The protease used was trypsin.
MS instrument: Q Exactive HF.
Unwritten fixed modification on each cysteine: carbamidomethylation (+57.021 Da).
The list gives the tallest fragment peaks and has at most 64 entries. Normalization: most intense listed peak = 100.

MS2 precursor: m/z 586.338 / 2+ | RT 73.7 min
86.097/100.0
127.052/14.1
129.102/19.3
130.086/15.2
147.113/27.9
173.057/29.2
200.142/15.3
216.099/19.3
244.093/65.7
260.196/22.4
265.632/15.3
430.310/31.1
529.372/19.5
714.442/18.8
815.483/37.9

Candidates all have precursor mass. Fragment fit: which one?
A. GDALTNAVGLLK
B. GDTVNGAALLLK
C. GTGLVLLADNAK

GDALTNAVGLLK, option A. How many b and y ions match? 8 for A, 3 for B and 2 for C.

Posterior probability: 0.99
Peak labels: 86.10 is imm(L/I) | 244.09 is b3 | 815.48 is y8 | 430.31 is y4 | 173.06 is b2 | 147.11 is y1 | 260.20 is y2 | 529.37 is y5 | 216.10 is a3 | 129.10 is y1-H2O | 714.44 is y7 | 130.09 is y1-NH3